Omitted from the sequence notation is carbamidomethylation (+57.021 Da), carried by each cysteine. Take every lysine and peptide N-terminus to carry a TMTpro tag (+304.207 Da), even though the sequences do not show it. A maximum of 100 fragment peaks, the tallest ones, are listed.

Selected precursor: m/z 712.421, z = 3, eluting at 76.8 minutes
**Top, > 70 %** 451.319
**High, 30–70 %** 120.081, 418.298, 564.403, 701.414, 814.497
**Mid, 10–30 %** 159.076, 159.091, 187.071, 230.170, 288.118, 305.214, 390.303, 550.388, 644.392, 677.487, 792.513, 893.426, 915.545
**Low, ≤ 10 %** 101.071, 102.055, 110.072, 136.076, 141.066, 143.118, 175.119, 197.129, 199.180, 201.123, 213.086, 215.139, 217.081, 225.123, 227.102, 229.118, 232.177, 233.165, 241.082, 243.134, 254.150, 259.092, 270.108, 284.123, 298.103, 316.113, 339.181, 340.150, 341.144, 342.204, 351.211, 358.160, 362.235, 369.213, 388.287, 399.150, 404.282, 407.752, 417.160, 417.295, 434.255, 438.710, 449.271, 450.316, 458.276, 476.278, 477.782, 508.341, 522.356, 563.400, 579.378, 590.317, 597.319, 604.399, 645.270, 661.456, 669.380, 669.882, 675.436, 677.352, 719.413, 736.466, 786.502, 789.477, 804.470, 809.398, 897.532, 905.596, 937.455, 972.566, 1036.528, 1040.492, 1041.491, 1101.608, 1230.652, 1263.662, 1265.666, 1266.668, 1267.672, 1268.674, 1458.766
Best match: LPEGITGEELDIIK, 0.99
Molecular formula: C84[13C]14H165N17[15N]4O30
Calculated monoisotopic mass: 2134.2382 Da
Intensity explained: 64%
Bond coverage: 12 of 13
Neutral mass: 2134.241 Da
Residues the ladder does not order: P2-E3
Matched peaks:
| m/z | ion |
|---|---|
| 102.055 | immonium E |
| 141.066 | internal-TG-H2O |
| 159.076 | internal-TG |
| 187.071 | internal-EG |
| 197.129 | internal-IT-H2O |
| 201.123 | internal-LD-CO |
| 215.139 | internal-IT |
| 225.123 | internal-EL-H2O |
| 227.102 | internal-PE |
| 229.118 | internal-LD |
| 241.082 | internal-EE-H2O |
| 243.134 | internal-EL |
| 259.092 | internal-EE |
| 270.108 | internal-TGE-H2O |
| 284.123 | internal-PEG |
| 288.118 | internal-TGE |
| 298.103 | internal-GEE-H2O |
| 305.214 | tag ion |
| 316.113 | internal-GEE |
| 340.150 | internal-ELD-H2O |
| 342.204 | internal-LDI |
| 358.160 | internal-ELD |
| 390.303 | a1 |
| 417.160 | internal-TGEE |
| 418.298 | b1 |
| 451.319 | y1 |
| 564.403 | y2 |
| 644.392 | b3 |
| 677.487 | y3 |
| 701.414 | b4 |
| 786.502 | a5 |
| 792.513 | y4 |
| 814.497 | b5 |
| 897.532 | b6-H2O |
| 905.596 | y5 |
| 915.545 | b6 |
| 972.566 | b7 |
| 1101.608 | b8 |
| 1230.652 | b9 |
| 1458.766 | b11 |

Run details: Origin (species): Arabidopsis thaliana. Sample details: material: seedlings; medium: MS solid medium. Digestion protease: trypsin. The fragmentation method was HCD, and the measurements were made on Q Exactive HF.